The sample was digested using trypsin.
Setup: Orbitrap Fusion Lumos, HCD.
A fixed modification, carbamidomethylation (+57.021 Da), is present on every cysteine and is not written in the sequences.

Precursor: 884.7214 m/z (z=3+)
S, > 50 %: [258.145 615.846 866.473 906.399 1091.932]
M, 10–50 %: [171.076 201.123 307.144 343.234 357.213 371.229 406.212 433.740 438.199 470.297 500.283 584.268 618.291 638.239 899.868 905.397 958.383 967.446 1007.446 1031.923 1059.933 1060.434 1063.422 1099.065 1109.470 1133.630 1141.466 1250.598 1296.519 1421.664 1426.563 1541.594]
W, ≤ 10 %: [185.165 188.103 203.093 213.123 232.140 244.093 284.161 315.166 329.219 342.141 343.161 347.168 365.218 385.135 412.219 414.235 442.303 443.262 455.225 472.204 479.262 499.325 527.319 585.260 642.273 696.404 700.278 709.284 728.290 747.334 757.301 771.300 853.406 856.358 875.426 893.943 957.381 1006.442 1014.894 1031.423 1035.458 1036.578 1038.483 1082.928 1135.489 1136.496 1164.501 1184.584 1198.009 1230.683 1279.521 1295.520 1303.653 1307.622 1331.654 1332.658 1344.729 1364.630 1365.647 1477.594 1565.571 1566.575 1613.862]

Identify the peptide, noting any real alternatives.
- SGIIVGPDDSAVDM(+15.99)DECKEPDVCK (near certain)

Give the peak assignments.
{"1091.932": "y19(2+)", "258.145": "b3", "371.229": "b4", "618.291": "y5", "1141.466": "y20(2+)", "1063.422": "y18(2+)", "1060.434": "y19-CH4SO(2+)+i", "1426.563": "y11", "307.144": "y2", "1059.933": "y19-CH4SO(2+)", "1541.594": "y12", "343.234": "a4", "899.868": "y15(2+)", "1031.923": "y18-CH4SO(2+)+i", "406.212": "y3", "1109.470": "y20-CH4SO(2+)", "470.297": "b5", "442.303": "a5", "1164.501": "y9", "1082.928": "y19-H2O(2+)", "1031.423": "y18-CH4SO(2+)", "957.381": "y16(2+)", "1035.458": "y8", "1014.894": "y17(2+)", "1477.594": "y12-CH4SO", "856.358": "y14(2+)", "385.135": "internal-GPDD", "1279.521": "y10", "771.300": "y12(2+)", "875.426": "y7", "747.334": "y6", "527.319": "b6", "499.325": "a6", "1198.009": "y21(2+)"}

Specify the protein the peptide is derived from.
Fibrillin-1 (FBN1, P35555), residues 2115 to 2138.

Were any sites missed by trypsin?
The peptide has 1, after K18.